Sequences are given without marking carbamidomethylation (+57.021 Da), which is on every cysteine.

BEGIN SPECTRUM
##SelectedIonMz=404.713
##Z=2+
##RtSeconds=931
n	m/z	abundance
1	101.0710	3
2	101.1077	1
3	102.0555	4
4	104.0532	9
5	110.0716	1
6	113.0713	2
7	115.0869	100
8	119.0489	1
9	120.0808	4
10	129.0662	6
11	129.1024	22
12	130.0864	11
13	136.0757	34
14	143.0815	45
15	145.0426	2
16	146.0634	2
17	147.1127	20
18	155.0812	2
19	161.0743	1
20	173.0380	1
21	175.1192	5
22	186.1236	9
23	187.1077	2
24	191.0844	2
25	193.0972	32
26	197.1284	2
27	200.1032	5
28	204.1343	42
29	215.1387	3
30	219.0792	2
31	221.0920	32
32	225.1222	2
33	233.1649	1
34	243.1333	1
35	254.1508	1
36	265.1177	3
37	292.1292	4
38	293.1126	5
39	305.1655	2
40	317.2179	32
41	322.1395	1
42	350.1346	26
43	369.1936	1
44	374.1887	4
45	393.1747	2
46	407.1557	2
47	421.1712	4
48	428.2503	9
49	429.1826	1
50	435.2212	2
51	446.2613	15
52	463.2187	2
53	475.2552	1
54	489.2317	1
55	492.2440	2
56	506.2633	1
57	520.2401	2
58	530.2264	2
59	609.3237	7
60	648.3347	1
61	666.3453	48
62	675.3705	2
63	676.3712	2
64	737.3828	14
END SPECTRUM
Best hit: AAGYELGK [secure, 99%]
PTMs: none; Chemical formula: C36H57N9O12; Share of listed intensity explained: 90%; Backbone bonds with an ion: 7 of 7; Order not fixed by the main ion series: none
Interpreted peaks: 147.11 (y1); 204.13 (y2); 317.22 (y3); 446.26 (y4); 609.32 (y5); 305.17 (y5++); 666.35 (y6); 737.38 (y7); 369.19 (y7++); 143.08 (b2); 200.10 (b3); 129.10 (y1-H2O); 130.09 (y1-NH3); 186.12 (y2-H2O); 187.11 (y2-NH3); 428.25 (y4-H2O); 648.33 (y6-H2O); 115.09 (a2); 101.07 (AG-CO internal); 129.07 (AG internal); 193.10 (GY-CO internal); 215.14 (EL-CO internal); 221.09 (GY internal); 225.12 (EL-H2O internal); 243.13 (EL internal); 265.12 (YE-CO internal); 292.13 (AGY internal); 293.11 (YE internal); 350.13 (GYE internal); 421.17 (AGYE internal); 463.22 (GYEL internal); 101.11 (immonium K); 102.06 (immonium E); 136.08 (immonium Y)

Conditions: enzyme=trypsin. MS instrument: Q Exactive HF | fragmentation: HCD.